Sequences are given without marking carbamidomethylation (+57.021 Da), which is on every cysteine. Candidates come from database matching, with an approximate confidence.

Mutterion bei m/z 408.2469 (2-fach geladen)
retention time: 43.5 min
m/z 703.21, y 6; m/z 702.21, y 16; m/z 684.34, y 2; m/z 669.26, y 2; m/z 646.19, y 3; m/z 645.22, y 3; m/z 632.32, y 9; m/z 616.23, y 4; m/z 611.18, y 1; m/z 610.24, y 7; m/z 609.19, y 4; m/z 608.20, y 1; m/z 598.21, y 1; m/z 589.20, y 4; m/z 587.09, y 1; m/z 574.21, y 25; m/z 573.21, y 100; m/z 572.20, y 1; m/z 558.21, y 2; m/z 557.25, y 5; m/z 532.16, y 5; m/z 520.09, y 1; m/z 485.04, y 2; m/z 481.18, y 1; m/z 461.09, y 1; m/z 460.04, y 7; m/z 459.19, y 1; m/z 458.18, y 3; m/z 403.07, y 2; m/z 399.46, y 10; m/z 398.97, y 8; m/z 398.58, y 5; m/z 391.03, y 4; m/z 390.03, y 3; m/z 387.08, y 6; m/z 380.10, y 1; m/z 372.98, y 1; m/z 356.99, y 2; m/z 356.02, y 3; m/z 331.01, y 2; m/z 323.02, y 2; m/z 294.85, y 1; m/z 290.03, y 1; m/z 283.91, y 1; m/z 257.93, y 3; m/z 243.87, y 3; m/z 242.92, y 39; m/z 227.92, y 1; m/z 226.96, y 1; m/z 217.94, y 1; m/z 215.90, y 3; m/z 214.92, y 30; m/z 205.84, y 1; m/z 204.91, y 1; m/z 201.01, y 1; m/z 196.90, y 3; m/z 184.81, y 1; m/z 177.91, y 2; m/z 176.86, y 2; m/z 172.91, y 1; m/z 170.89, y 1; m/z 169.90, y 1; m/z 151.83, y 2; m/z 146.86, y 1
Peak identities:
a2	214.92
b2	242.92
b3	356.02
y4	460.04
y4 M+1	461.09
b4	485.04
y5	573.21
y5 M+1	574.21
y6	702.21
y6 M+1	703.21
Sequence: LEIELAK
Match confidence: 0.95
Competing matches: none close
Chemical formula: C37H66N8O12; Calculated mass: 814.4800 Da; Mass error: -0.9 ppm; Explained intensity: 61%; Bond coverage: 4 of 6; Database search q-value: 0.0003; Precursor neutral mass: 814.479 Da

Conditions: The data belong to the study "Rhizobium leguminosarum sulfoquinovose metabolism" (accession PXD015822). Taxon: Rhizobium cf. leguminosarum. Whole-cell lysates in SDS buffer, acetone precipitation, urea/thiourea resuspension, TCEP reduction, chloroacetamide alkylation, overnight trypsin digestion, C18 StageTip cleanup; label-free DDA on LTQ Orbitrap Elite. The sample: material: whole cell lysate; treatment: sulfoquinovose. For digestion, trypsin was used. These are CID spectra acquired on LTQ Orbitrap Elite. Fragments were measured at unit resolution, so match them within 0.5 m/z.